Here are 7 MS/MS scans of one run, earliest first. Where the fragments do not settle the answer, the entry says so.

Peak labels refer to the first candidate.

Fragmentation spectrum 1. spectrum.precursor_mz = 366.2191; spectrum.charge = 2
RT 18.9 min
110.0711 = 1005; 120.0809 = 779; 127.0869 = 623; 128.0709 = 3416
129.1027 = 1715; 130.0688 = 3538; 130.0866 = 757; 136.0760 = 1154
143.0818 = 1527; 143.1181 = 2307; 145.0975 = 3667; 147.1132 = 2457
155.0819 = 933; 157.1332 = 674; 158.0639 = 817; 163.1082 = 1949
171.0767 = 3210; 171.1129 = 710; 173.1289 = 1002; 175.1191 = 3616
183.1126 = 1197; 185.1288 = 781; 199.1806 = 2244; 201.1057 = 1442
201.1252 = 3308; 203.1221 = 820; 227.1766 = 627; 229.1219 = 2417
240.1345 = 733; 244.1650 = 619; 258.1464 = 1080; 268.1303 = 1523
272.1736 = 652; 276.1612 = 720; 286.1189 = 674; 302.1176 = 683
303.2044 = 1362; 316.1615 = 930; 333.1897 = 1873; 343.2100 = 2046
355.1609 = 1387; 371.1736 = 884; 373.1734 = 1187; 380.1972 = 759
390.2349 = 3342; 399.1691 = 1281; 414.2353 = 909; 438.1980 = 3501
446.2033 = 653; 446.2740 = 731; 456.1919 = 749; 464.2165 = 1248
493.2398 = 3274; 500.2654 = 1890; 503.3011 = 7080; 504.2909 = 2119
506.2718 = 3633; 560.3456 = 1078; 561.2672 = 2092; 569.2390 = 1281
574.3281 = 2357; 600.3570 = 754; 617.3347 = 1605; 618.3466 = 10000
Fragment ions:
| m/z | ion |
|---|---|
| 147.1132 | y1 |
| 303.2044 | y3 |
| 390.2349 | y4 |
| 618.3466 | y6 |
| 229.1219 | b2 |
| 129.1027 | y1-H2O |
| 130.0866 | y1-NH3 |
| 201.1252 | a2 |
| 240.1345 | int ISG-H2O |
| 258.1464 | int ISG |
| 373.1734 | int DISG |
Best hit: IDISGVK, probability 65%
Observed mass: 730.424 Da

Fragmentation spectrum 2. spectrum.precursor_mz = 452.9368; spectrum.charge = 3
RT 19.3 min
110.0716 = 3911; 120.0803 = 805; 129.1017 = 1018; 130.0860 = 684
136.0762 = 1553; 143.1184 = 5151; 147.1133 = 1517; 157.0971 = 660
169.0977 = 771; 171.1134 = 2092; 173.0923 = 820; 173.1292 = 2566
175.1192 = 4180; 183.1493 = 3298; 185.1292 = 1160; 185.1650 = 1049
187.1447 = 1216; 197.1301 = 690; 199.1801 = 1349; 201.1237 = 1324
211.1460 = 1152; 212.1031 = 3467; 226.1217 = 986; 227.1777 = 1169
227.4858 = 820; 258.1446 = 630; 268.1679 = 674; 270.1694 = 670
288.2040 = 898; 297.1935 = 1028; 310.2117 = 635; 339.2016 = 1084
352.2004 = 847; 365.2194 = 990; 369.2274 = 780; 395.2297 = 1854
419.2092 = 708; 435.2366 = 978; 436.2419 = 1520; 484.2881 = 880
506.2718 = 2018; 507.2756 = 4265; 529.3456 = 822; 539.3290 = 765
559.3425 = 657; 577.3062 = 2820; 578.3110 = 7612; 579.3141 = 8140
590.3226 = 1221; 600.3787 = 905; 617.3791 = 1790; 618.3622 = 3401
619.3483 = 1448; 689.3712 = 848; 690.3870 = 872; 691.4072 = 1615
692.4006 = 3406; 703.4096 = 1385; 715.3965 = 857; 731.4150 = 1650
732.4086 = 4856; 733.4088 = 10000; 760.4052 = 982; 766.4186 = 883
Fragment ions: -
Best hit: unassigned
Observed mass: 1355.789 Da

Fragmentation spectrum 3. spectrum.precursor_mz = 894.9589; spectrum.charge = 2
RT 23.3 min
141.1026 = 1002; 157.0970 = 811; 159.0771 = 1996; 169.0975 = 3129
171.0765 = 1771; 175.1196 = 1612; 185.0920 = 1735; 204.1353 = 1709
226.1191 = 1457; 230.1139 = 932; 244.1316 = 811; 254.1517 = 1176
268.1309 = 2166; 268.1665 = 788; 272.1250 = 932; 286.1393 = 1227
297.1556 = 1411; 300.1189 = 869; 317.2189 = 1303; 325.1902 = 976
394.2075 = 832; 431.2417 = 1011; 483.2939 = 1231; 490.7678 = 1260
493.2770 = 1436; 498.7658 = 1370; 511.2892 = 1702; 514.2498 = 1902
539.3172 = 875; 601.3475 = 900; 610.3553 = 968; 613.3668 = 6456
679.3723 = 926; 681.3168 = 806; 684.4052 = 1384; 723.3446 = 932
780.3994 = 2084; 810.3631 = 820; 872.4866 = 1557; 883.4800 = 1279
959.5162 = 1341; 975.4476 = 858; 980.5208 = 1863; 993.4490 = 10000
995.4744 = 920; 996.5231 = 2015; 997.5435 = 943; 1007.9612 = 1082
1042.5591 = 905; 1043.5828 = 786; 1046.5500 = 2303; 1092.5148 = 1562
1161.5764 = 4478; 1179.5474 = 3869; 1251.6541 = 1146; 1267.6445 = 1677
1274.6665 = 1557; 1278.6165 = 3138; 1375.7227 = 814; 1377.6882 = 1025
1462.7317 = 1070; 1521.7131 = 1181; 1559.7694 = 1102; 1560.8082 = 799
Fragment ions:
| m/z | ion |
|---|---|
| 993.4490 | y10 |
| 1092.5148 | y11 |
| 1179.5474 | y12 |
| 1278.6165 | y13 |
| 1377.6882 | y14 |
| 169.0975 | b2 |
| 268.1665 | b3 |
| 325.1902 | b4 |
| 511.2892 | b6 |
| 610.3553 | b7 |
| 244.1316 | y2-H2O |
| 975.4476 | y10-H2O |
| 394.2075 | b5-H2O |
| 493.2770 | b6-H2O |
| 679.3723 | b8-H2O |
| 141.1026 | a2 |
| 483.2939 | a6 |
| 254.1517 | int PVG |
| 539.3172 | int PVGSVV |
Best hit: APVGSVVSVPSQSSASSDK, probability 99%
Explained intensity: 35%; Bonds covered: 8 of 18; Organism: Bos taurus; Observed mass: 1787.903 Da
Apparently also in the isolation window: SAAPSTLDSSSTAPAQLGK (2+, m/z 894.95): b2 159.0771, y2 204.1353, b3 230.1139, y3 317.2189, y6 613.3668, y7 684.4052, y9 872.4866, y10 959.5162, y11 1046.5500, y12 1161.5764, y13 1274.6665, y15 1462.7317

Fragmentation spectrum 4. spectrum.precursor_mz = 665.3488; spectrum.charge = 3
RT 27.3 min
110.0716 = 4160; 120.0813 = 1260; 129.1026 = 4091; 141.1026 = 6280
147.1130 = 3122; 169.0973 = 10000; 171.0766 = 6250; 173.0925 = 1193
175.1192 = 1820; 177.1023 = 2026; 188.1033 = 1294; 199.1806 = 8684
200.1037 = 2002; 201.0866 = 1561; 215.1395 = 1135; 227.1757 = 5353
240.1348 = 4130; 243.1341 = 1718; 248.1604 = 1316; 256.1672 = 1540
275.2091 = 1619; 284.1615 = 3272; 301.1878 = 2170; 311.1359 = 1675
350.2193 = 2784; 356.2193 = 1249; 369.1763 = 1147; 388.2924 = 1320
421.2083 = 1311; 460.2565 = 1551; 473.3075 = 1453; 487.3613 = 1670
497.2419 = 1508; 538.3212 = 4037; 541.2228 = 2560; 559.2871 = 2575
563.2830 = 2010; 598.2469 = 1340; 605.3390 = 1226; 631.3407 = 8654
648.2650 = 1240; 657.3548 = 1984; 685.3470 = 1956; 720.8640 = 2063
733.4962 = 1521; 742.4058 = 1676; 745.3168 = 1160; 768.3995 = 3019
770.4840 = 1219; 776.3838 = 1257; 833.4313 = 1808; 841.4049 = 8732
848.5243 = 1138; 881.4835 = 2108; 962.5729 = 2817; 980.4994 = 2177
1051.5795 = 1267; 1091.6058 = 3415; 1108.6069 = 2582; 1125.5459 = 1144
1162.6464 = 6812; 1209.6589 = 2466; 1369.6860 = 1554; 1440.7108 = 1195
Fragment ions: -
Best hit: no reliable match
Observed mass: 1993.025 Da

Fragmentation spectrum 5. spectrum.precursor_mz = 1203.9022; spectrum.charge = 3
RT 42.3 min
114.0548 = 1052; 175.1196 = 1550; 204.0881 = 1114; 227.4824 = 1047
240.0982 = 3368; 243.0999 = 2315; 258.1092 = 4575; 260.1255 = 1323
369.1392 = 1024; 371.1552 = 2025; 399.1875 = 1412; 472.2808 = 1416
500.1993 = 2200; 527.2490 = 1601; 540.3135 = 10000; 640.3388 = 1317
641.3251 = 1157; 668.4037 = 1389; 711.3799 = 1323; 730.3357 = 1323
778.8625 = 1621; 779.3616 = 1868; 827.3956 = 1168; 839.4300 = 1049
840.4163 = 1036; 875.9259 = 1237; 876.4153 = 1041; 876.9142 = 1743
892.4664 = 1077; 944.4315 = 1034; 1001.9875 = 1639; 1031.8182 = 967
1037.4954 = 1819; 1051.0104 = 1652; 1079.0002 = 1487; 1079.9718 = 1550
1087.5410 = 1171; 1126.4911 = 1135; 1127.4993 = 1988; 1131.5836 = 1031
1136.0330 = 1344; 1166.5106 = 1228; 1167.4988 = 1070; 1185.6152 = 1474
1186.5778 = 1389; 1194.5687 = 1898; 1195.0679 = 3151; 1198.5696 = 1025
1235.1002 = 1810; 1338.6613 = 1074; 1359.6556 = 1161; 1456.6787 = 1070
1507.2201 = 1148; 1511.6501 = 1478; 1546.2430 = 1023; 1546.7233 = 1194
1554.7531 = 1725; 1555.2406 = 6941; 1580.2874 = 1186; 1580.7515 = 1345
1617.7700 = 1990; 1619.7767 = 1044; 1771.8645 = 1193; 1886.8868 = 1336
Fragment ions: -
Best hit: no peptide assigned
Observed mass: 3608.685 Da

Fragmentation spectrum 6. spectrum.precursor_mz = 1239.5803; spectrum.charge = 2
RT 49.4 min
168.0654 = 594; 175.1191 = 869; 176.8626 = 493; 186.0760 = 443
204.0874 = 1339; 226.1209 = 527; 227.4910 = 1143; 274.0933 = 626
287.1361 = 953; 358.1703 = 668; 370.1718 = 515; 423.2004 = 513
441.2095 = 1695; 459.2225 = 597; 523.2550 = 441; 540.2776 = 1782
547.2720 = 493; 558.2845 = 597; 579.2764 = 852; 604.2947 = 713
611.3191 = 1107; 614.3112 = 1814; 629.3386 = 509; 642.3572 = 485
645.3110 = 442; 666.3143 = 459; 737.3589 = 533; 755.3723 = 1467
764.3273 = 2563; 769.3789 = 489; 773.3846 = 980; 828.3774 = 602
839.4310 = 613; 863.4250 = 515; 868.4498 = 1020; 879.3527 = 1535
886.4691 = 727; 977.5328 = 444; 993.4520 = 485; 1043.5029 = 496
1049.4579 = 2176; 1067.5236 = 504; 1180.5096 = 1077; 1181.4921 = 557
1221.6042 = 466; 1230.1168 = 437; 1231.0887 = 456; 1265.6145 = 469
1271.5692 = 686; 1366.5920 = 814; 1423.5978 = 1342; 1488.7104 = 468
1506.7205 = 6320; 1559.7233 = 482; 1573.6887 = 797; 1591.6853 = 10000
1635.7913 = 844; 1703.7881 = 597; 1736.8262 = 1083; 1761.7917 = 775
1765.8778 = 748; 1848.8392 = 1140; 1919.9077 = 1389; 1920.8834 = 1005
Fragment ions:
| m/z | ion |
|---|---|
| 175.1191 | y1 |
| 1265.6145 | y13 |
| 1506.7205 | y16 |
| 1736.8262 | y18 |
| 1488.7104 | y16-H2O |
Best hit: FASYC[Carbamidomethyl]LTEPGSGSDAASLMTSAVR, probability 60%
Observed mass: 2477.146 Da

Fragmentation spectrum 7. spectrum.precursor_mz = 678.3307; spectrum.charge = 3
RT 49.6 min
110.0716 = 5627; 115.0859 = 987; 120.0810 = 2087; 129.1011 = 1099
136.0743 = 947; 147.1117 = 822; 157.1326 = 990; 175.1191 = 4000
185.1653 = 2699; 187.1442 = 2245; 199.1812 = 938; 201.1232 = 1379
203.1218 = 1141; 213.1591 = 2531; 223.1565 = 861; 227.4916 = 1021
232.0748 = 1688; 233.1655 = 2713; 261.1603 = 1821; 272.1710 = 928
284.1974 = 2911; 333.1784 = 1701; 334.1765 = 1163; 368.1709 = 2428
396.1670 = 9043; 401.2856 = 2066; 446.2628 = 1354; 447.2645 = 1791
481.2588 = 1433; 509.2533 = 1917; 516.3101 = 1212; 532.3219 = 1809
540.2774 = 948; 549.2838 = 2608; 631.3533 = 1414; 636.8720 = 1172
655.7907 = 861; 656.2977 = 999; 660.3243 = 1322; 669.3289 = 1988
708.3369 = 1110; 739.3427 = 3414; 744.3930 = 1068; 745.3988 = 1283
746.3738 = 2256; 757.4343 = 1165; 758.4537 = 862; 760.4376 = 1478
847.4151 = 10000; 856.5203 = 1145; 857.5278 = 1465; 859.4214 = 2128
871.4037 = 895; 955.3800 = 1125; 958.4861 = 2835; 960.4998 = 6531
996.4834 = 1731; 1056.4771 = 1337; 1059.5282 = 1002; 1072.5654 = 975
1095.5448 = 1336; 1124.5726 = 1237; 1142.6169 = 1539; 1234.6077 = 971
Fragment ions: -
Best hit: unassigned
Observed mass: 2031.970 Da

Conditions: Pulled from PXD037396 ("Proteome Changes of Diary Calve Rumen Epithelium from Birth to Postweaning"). Species sampled: Bos taurus. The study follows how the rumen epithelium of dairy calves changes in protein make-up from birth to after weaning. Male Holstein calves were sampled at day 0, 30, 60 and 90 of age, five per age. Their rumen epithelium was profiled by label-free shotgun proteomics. Sample conditions: strain: Holstein; material: rumen epithelium. Enzyme used for proteolysis: trypsin. The peptide ions were fragmented by HCD; the mass spectrometer was Q Exactive HF.